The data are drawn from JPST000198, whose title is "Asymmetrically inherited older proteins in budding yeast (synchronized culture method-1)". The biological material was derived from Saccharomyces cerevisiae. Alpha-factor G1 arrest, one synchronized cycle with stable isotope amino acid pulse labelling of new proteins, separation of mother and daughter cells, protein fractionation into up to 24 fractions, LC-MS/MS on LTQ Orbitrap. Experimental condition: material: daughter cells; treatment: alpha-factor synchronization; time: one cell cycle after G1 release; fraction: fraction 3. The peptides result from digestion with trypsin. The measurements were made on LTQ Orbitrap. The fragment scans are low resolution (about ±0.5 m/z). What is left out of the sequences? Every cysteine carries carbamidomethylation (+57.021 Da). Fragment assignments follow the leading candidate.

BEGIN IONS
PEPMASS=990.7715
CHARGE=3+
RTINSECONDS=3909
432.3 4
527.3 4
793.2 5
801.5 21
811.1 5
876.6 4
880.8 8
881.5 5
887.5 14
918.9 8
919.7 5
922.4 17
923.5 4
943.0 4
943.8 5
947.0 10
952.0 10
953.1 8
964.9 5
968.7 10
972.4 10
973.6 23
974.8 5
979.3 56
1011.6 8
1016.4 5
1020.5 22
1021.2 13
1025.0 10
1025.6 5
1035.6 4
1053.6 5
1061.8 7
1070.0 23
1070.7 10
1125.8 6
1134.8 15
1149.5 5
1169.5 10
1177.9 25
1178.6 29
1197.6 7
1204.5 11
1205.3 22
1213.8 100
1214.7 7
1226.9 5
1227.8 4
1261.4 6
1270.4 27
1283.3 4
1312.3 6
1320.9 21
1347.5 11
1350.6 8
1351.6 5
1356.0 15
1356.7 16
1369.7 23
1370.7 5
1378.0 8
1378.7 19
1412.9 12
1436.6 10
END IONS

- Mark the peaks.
  922.4 (y8) | 1035.6 (y9 +L) | 1149.5 (y10 +N) | 1350.6 (y12 +SN) | 801.5 (y14^2 +NH) | 887.5 (y16^2 +GD) | 952.0 (y17^2 +E) | 1020.5 (y18^2 +H) | 1070.0 (y19^2 +V) | 1134.8 (y20^2 +E) | 1177.9 (y21^2 +S) | 1213.8 (y22^2 +A) | 1270.4 (y23^2 +I) | 1320.9 (y24^2 +T) | 880.8 (y24^3) | 432.3 (b4) | 1197.6 (b11) | 1369.7 (b13 +GD) | 811.1 (b15^2 +NH) | 968.7 (b18^2 +SNN) | 1025.0 (b19^2 +L) | 1053.6 (b20^2 +G) | 1356.0 (b25^2) | 1412.9 (b26^2 +I) | 943.0 (y17-18^2) | 1204.5 (y22-18^2) | 527.3 (b5-18) | 923.5 (y8 iso1) | 1370.7 (b13 iso1)

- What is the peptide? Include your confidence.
  NTDTIASEVHEGDNHSNNLGSMEEEIK
ID confidence: very high, 99%

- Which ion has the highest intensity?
  m/z 1213.8: y22^2, the last 22 residues (ASEVHEGDNHSNNLGSMEEEIK), charge 2+.

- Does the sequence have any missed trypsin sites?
  No, none.

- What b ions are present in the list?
  b4, b11, b13, b15, b18, b19, b20, b25 and b26.